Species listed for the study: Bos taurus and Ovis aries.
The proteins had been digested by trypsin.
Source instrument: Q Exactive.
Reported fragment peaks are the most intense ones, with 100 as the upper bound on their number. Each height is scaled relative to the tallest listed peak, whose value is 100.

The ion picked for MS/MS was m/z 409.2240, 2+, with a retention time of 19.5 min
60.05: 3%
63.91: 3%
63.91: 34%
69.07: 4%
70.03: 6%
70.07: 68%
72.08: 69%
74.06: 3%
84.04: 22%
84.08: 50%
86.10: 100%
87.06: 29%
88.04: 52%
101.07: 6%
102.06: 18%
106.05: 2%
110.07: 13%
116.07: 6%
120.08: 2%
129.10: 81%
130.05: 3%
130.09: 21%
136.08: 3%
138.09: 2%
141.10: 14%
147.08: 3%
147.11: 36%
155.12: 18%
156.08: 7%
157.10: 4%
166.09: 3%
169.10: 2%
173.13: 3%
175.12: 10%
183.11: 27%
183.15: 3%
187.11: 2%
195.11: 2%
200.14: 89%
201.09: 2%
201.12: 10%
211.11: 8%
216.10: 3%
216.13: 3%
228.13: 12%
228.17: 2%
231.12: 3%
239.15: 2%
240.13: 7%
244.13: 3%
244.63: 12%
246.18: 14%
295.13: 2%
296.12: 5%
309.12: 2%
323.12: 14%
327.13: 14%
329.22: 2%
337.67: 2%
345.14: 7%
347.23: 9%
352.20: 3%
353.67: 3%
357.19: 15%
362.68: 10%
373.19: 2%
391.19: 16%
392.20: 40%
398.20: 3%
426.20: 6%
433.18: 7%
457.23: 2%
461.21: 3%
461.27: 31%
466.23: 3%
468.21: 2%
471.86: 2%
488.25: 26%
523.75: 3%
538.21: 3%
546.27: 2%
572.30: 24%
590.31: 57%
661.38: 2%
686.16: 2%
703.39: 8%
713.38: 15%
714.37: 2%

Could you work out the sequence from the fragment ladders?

Charge 2+ and m/z 409.2240 put the neutral mass of the precursor at 816.433 Da.

With water plus a proton (19.018) as the starting point, the y ladder from the C-terminus reads:
y1 147.11: +128.09 = K
y2 246.18: +99.07 = V
y3 347.23: +101.05 = T
y4 461.27: +114.04 = N
y5 590.31: +129.04 = E
y6 703.39: +113.08 = L/I
MH+ minus the last y ion: 114.05 = N

The matching peptide is NLENTVK; 816.434 Da is its calculated mass. The masses do not tell L from I, so that choice is not read from the ladders.

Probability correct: 99%
Ion assignments: 86.10 is imm. L/I; 200.14 is a2; 129.10 is y1-H2O; 72.08 is imm. V; 590.31 is y5; 84.08 is imm. K-NH3; 147.11 is y1; 461.27 is y4; 87.06 is a1; 183.11 is internal TV-H2O; 572.30 is y5-H2O; 84.04 is imm. E-H2O; 130.09 is y1-NH3; 102.06 is imm. E; 246.18 is y2; 327.13 is internal ENT-H2O; 228.13 is b2; 201.12 is internal TV; 347.23 is y3; 703.39 is y6; 211.11 is b2-NH3; 345.14 is internal ENT; 173.13 is internal TV-CO; 216.10 is internal NT; 352.20 is y6^2+; 74.06 is imm. T; 329.22 is y3-H2O; 228.17 is y2-H2O